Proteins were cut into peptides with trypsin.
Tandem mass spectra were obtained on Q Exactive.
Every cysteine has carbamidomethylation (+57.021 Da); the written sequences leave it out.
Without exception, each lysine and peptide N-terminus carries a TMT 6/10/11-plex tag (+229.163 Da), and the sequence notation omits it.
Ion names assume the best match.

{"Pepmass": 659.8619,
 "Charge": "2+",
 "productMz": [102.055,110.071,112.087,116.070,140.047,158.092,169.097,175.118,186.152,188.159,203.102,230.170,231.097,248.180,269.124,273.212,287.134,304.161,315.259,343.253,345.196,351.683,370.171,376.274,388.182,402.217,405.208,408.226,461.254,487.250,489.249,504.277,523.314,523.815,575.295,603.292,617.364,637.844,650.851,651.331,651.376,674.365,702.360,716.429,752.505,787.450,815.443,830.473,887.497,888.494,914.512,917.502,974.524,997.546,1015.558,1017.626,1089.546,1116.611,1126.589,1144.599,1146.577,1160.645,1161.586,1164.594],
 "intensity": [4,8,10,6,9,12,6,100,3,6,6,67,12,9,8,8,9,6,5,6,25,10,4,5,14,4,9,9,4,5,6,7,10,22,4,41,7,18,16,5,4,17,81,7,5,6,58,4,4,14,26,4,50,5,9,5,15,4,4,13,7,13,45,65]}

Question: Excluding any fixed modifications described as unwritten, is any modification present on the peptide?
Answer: Negative.

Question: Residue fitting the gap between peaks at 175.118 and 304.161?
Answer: The observed gap, 129.043, agrees with the residue mass of glutamate (E), 129.043.

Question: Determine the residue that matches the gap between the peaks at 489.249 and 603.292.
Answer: They sit 114.043 apart, and that matches asparagine (N) (residue mass 114.043).

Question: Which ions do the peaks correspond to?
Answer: 102.06 Imm-E; 112.09 Imm-R-NH3; 158.09 y1-NH3; 175.12 y1; 203.10 TE-CO internal; 230.17 intact tag; 231.10 TE internal; 287.13 y2-NH3; 304.16 y2; 345.20 b1; 388.18 y3-NH3; 402.22 b2; 405.21 y3; 461.25 a3; 487.25 y4-NH3; 489.25 b3; 504.28 y4; 575.30 a4; 603.29 b4; 617.36 y5; 650.85 precursor-H2O(2+); 674.37 a5; 702.36 b5; 716.43 y6; 787.45 a6; 815.44 b6; 830.47 y7; 914.51 b7; 917.50 y8; 974.52 y9; 997.55 b8-H2O; 1015.56 b8; 1116.61 a9; 1126.59 b9-H2O; 1144.60 b9

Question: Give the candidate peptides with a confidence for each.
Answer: {"DGSNVIVTER": 0.99}